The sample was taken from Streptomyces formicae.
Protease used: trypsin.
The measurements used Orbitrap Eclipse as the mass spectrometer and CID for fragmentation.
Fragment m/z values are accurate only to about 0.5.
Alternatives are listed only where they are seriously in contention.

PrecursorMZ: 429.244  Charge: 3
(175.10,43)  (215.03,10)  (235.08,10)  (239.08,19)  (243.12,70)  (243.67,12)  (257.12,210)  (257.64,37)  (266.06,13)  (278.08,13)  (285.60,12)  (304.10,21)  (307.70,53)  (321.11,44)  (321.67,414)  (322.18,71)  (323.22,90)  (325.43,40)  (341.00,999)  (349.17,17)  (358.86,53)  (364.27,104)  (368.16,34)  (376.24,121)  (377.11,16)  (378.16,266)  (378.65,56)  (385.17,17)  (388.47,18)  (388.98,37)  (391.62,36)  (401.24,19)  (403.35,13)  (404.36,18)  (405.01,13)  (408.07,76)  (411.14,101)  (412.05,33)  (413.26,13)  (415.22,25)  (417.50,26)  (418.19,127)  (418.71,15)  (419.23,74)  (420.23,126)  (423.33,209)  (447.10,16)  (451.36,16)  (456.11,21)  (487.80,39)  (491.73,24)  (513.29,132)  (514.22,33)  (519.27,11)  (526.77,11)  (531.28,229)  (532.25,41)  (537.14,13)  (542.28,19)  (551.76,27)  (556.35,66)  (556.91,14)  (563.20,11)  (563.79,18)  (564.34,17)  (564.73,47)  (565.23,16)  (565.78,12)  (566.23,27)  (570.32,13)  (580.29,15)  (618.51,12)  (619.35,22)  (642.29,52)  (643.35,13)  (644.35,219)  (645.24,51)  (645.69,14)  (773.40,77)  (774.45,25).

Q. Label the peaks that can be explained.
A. {"175.10": "y1", "304.10": "y2", "418.19": "y3", "531.28": "y4", "644.35": "y5", "773.40": "y6", "376.24": "b1", "513.29": "b2", "642.29": "b3", "321.67": "b3(2+)", "491.73": "b6(2+)", "556.35": "b7(2+)", "257.12": "b2(2+) or y4-H2O(2+)", "378.16": "b4(2+) or y6-H2O(2+)", "423.33": "p-H2O(3+)", "377.11": "b1 M+1", "532.25": "y4 M+1", "643.35": "b3 M+1", "645.24": "y5 M+1", "774.45": "y6 M+1"}

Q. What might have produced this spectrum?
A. [TMTpro]-AHELLNER
Confidence: 99%

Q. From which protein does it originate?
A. site-specific DNA-methyltransferase (adenine-specific) (KY5_6035, A0A291QHY2), residues 972 to 979.

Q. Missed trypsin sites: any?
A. Count: 0.